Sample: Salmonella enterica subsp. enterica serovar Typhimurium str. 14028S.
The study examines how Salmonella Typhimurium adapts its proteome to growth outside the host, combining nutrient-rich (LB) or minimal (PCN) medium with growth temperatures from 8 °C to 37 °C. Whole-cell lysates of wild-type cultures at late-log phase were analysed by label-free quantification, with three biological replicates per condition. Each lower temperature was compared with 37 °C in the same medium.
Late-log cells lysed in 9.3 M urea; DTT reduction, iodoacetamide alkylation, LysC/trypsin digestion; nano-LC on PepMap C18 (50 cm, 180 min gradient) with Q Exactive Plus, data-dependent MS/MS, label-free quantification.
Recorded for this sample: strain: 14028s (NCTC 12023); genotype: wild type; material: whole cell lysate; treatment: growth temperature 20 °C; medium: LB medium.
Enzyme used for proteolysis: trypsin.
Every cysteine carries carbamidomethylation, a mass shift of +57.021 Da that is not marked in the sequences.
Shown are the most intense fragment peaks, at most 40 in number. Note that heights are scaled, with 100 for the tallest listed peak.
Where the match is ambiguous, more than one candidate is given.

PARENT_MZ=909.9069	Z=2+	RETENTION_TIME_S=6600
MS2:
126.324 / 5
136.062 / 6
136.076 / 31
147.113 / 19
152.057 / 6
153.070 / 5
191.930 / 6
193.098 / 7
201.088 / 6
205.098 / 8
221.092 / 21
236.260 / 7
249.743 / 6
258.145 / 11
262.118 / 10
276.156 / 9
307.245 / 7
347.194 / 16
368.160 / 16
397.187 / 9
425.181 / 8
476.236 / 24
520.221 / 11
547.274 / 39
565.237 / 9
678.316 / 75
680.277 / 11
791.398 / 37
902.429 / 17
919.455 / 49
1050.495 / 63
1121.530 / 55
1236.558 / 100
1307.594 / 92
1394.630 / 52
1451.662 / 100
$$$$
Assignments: imm. Y = 136.08; y1 = 147.11; a2 = 193.10; int. AE = 201.09; int. GF = 205.10; b2 = 221.09; y2-H2O = 258.15; int. GFG = 262.12; y2 = 276.16; y3 = 347.19; b3 = 368.16; a4 = 397.19; b4 = 425.18; y4 = 476.24; y5 = 547.27; b6-H2O = 565.24; y6 = 678.32; b7-H2O = 680.28; y7 = 791.40; y8-NH3 = 902.43; y8 = 919.46; y9 = 1050.50; y10 = 1121.53; y11 = 1236.56; y12 = 1307.59; y13 = 1394.63; y14 = 1451.66
Best candidate: YGFGSADAMQIMAEAEK
How sure: 99%
Close rivals: n/a
Mods: none; Chemical formula: C78H119N19O27S2; Theoretical neutral mass: 1817.7964 Da; Residues the ladder does not order: Y1-G2